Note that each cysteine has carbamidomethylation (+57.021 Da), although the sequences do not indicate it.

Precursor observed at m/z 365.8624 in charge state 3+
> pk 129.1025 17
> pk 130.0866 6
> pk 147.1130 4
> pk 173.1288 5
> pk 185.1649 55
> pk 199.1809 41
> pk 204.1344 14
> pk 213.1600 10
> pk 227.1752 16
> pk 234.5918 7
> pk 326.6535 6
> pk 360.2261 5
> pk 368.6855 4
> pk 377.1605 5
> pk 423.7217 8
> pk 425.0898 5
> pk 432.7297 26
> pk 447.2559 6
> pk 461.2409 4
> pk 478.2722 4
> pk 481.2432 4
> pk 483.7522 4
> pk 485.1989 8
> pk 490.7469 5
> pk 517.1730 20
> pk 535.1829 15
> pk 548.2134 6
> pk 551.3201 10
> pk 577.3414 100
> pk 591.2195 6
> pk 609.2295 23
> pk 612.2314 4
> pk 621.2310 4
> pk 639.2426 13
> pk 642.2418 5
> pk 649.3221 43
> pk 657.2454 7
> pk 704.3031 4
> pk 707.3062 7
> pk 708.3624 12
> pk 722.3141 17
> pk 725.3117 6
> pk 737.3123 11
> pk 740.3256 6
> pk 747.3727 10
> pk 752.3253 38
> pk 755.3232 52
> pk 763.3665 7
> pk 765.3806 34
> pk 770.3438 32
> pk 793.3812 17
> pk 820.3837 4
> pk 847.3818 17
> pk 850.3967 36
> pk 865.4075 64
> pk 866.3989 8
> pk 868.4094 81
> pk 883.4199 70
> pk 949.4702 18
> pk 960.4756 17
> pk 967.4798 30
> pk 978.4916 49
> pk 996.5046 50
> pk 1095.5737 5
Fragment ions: y9 = 883.4199; y9-H2O = 865.4075; a2 = 185.1649; y10 = 996.5046; y10-H2O = 978.4916; b6 = 649.3221; internal-II-CO = 199.1809; y8-H2O = 752.3253; a8 = 765.3806; y8 = 770.3438; b10 = 949.4702; y1-H2O = 129.1025; b8 = 793.3812; internal-II = 227.1752; y2 = 204.1344; y7-H2O = 639.2426; b2 = 213.1600; y9-NH3 = 866.3989; y7 = 657.2454; y1-NH3 = 130.0866; y5 = 447.2559; y8-NH3(2+) = 377.1605; p = 1095.5737; y4 = 360.2261; y1 = 147.1130
Suggested sequence: VIILGDSGVGK, carrying a calcium ion in place of two protons (+37.947 Da) at an undetermined site (prob. 90%)

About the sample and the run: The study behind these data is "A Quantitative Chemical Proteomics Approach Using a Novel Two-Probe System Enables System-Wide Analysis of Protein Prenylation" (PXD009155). Species in the dataset: Homo sapiens and Mus musculus. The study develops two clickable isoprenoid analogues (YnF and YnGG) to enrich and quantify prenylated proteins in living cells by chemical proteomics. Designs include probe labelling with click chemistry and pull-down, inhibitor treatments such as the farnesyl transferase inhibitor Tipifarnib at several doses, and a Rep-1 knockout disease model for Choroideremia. The digesting enzyme was trypsin. MS instrument: Q Exactive.